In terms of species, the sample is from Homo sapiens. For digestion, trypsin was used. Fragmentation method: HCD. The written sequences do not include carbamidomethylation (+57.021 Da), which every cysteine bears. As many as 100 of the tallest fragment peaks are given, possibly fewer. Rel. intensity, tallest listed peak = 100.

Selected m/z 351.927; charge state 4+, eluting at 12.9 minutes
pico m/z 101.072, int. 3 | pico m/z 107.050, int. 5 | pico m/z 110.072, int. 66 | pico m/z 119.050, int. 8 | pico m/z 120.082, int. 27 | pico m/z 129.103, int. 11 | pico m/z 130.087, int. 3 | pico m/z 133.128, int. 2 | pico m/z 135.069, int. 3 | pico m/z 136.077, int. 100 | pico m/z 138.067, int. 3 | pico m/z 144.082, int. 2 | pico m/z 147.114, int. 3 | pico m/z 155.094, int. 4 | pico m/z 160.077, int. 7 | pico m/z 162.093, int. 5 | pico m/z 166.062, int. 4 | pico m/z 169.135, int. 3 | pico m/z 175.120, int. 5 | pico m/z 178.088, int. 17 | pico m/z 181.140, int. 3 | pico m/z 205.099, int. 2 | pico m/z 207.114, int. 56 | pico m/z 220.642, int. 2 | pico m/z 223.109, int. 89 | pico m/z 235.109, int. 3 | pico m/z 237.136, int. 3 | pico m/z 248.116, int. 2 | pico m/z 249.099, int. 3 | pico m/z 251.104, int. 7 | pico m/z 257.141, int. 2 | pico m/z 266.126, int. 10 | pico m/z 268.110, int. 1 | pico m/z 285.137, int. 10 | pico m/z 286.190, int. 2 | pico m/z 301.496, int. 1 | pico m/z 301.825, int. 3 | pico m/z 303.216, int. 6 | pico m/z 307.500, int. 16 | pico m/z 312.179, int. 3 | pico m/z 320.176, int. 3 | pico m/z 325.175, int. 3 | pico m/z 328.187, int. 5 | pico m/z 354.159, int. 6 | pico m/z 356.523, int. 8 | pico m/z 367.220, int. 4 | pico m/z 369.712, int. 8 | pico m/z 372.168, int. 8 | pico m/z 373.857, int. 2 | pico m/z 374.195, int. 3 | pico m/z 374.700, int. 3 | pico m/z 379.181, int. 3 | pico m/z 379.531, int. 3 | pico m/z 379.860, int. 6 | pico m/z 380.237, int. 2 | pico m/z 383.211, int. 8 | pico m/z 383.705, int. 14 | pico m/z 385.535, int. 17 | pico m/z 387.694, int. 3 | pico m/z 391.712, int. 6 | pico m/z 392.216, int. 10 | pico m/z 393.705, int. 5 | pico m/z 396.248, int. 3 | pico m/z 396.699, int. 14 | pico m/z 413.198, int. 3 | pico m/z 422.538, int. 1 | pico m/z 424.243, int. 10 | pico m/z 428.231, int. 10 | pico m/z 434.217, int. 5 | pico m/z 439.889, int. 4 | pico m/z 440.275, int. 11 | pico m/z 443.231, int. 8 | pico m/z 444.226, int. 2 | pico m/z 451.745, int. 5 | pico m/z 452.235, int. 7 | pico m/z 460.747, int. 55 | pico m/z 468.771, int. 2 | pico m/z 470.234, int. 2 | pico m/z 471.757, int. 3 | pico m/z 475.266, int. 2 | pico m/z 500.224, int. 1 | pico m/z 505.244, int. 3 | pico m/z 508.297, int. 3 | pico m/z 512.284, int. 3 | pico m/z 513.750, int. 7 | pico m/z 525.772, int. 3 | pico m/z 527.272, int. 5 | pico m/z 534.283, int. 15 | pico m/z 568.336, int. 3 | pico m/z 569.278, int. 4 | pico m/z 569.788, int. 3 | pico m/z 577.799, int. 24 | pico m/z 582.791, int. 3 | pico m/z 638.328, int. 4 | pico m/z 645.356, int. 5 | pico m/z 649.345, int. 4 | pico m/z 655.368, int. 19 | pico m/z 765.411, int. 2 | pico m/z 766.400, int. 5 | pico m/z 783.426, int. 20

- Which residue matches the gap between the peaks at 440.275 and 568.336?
  Observed difference: 128.061. Matching residue: glutamine (Q). Residue mass: 128.059.

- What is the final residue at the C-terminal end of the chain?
  Lysine [K].

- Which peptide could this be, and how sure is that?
  SYSFHQSQHRK [secure]

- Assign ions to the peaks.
  101.072 = imm Q, 110.072 = imm H, 120.082 = imm F, 129.103 = y1-18, 130.087 = y1-17, 136.077 = imm Y, 147.114 = y1, 207.114 = internal SF-28, 220.642 = y3^2, 223.109 = a2, 235.109 = internal SF, 251.104 = b2, 257.141 = internal FH-28, 266.126 = internal HQ, 285.137 = internal FH, 286.190 = y2-17, 303.216 = y2, 307.500 = y7^3, 328.187 = y5^2, 354.159 = internal SFH-18, 356.523 = y8^3, 372.168 = internal SFH, 383.211 = y6-18^2, 383.705 = y6-17^2, 385.535 = y9^3, 392.216 = y6^2, 413.198 = internal FHQ, 439.889 = y10^3, 440.275 = y3, 451.745 = y7-18^2, 452.235 = y7-17^2, 460.747 = y7^2, 525.772 = y8-17^2, 534.283 = y8^2, 568.336 = y4, 577.799 = y9^2, 655.368 = y5, 765.411 = y6-18, 766.400 = y6-17, 783.426 = y6

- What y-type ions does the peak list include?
  y1, y2, y3, y4, y5, y6, y7, y8, y9 and y10.

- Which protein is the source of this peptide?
  Periphilin-1 (PPHLN1, Q8NEY8), residues 161 to 171.

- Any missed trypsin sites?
  Missed cleavage count: 1; located after R10.

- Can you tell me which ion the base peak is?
  At m/z 136.077 the ion is imm Y, which denotes the immonium ion of tyrosine.